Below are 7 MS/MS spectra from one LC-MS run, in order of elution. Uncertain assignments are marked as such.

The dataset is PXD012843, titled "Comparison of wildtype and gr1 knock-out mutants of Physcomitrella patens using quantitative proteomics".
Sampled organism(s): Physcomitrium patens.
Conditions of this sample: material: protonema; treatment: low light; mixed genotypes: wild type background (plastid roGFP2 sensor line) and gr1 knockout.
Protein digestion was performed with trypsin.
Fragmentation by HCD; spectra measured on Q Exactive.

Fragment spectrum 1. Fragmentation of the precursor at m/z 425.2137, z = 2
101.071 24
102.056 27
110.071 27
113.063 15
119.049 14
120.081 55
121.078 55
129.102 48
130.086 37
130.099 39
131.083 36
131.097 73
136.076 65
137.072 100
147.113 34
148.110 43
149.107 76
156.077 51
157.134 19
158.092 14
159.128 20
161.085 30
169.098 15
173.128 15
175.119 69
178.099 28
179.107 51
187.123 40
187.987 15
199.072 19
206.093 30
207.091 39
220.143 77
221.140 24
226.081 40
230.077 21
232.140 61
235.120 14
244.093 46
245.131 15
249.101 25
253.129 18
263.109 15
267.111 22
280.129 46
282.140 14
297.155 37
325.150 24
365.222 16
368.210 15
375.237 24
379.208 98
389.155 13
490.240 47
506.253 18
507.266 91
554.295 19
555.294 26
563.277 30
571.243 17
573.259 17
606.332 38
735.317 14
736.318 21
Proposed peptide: ENVQFGR, 90%
Mods: none
Chemical formula: C36H56N12O12
Measured neutral mass: 848.413 Da
Order not fixed by the main ion series: E1-N2
Peak identities: 101.07 is imm. Q | 102.06 is a1 | 120.08 is imm. F | 158.09 is y1-NH3 | 175.12 is y1 | 226.08 is b2-H2O | 232.14 is y2 | 244.09 is b2 | 325.15 is b3-H2O | 379.21 is y3 | 490.24 is y4-NH3 | 507.27 is y4 | 606.33 is y5

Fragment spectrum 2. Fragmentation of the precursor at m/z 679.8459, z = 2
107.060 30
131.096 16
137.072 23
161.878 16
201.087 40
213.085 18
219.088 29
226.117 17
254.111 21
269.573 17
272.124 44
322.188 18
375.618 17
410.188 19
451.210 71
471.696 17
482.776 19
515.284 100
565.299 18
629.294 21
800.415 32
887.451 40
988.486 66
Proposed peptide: EAAVTSDAVPAAEK, 90%
Mods: none
Chemical formula: C57H95N15O23
Measured neutral mass: 1357.677 Da
Order not fixed by the main ion series: E1-A2, D7-V9, P10-K14
Peak identities: 201.09 is b2 | 254.11 is b3-H2O | 272.12 is b3 | 515.28 is y5 | 800.42 is y8 | 887.45 is y9 | 988.49 is y10

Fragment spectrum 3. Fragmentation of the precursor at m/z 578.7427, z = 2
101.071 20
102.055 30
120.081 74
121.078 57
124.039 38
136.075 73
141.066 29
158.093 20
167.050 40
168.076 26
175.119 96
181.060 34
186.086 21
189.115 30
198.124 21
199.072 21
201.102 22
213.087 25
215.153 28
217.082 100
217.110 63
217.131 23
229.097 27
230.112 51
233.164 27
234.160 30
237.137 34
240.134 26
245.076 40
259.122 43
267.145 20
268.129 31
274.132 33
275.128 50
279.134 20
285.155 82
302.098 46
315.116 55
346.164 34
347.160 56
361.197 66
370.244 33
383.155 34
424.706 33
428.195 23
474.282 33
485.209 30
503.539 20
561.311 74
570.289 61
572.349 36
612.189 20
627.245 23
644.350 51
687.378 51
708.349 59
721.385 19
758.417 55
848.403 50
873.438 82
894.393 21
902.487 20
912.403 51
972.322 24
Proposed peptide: DEGM(+15.99)M(+15.99)SLWR, 99%
Mods: oxidation on M4 and oxidation on M5
Chemical formula: C47H73N13O17S2
Measured neutral mass: 1155.471 Da
Order not fixed by the main ion series: D1-E2
Peak identities: 102.06 is imm. E | 158.09 is y1-NH3 | 175.12 is y1 | 217.08 is a2 | 245.08 is b2 | 302.10 is b3 | 346.16 is y5-NH3++ | 361.20 is y2 | 428.20 is y6++ | 474.28 is y3 | 561.31 is y4 | 644.35 is y5-CH4SO | 708.35 is y5 | 848.40 is y7-CH4SO | 894.39 is y7-H2O | 912.40 is y7

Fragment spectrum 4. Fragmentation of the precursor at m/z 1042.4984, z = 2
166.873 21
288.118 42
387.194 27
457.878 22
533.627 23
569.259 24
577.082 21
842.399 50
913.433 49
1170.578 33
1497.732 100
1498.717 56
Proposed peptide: EVSEAAPTESAVAPAADTPDR, 90%
Mods: none
Chemical formula: C86H138N24O36
Measured neutral mass: 2082.982 Da
Order not fixed by the main ion series: E1-A6, P7-E9, S10-V12, P14-T18, P19-R21
Peak identities: 288.12 is int SEA | 387.19 is y3 | 569.26 is b6-H2O | 842.40 is y8 | 913.43 is y9 | 1170.58 is y12 | 1497.73 is y15

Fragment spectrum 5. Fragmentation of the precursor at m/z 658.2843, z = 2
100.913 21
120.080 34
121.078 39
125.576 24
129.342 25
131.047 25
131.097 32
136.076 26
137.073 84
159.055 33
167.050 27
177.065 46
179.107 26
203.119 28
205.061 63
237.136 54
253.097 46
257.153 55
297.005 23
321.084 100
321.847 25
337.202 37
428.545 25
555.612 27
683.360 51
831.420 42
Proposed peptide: not identified
Measured neutral mass: 1314.554 Da

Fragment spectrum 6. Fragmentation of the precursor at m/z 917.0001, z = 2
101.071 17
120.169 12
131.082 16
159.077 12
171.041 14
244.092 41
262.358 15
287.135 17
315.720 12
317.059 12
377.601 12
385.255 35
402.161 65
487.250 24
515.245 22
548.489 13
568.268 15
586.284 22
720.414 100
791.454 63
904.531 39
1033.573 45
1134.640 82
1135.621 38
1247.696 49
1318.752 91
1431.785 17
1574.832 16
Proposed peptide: SAQDIALTELAPTHPIR, 99%
Mods: none
Chemical formula: C80H133N23O26
Measured neutral mass: 1831.986 Da
Order not fixed by the main ion series: S1-A2, P12-H14, P15-R17
Peak identities: 101.07 is imm. Q | 131.08 is a2 | 159.08 is b2 | 244.09 is int QD | 287.14 is b3 | 385.26 is y3 | 402.16 is b4 | 487.25 is a5 | 515.25 is b5 | 568.27 is b6-H2O | 586.28 is b6 | 720.41 is y6 | 791.45 is y7 | 904.53 is y8 | 1033.57 is y9 | 1134.64 is y10 | 1247.70 is y11 | 1318.75 is y12

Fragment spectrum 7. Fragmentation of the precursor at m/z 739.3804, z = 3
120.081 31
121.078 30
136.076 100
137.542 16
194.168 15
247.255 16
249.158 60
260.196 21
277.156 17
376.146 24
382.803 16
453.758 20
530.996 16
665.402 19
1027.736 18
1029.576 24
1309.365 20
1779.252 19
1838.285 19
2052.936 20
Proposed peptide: unidentified
Measured neutral mass: 2215.119 Da